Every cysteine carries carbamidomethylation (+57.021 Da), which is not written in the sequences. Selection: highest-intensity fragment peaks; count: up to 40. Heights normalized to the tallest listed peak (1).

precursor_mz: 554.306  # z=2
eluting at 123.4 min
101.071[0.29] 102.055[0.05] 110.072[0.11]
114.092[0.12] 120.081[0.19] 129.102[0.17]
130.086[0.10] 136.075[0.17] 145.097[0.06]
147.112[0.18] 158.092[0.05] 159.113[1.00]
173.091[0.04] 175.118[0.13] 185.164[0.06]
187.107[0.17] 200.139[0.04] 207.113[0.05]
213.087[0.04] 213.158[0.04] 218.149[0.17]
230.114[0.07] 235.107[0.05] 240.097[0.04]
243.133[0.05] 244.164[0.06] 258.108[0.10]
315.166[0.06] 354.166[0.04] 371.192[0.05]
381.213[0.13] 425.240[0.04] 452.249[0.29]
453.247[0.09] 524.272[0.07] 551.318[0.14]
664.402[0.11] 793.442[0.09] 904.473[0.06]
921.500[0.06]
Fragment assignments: 147.112: y1 +K | 218.149: y2 +A | 381.213: y3 +Y | 452.249: y4 +A | 551.318: y5 +V | 664.402: y6 +L | 793.442: y7 +E | 921.500: y8 +Q | 187.107: b2 +SV | 315.166: b3 +Q | 129.102: y1-H2O | 130.086: y1-NH3 | 200.139: y2-H2O | 904.473: y8-NH3 | 159.113: a2 | 185.164: internal LV-CO | 207.113: internal AY-CO | 213.158: internal LV | 230.114: internal QE-CO | 235.107: internal AY | 240.097: internal QE-H2O | 243.133: internal EL | 258.108: internal QE | 371.192: internal QEL | 101.071: Imm-Q | 102.055: Imm-E | 136.075: Imm-Y
Peptide candidates: {"SVQELVAYAK": "firm, 99%"}
Mods: none
Monoisotopic mass: 1106.5972 Da
Matched intensity: 79%
Backbone bonds with an ion: 8 of 9
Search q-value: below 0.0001
From protein: Tripartite tricarboxylate transporter family receptor (L490_1500, A0ABR4R8Y7)
Location: 145-154
Measured neutral mass: 1106.597 Da

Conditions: This one is from Bordetella bronchiseptica. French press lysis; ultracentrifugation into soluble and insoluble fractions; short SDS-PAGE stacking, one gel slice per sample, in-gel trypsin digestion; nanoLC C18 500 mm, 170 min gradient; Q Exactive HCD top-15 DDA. Recorded for this sample: material: cells; medium: Stainer-Scholte medium. Enzymatic digestion was performed using trypsin. Instrument used: Q Exactive.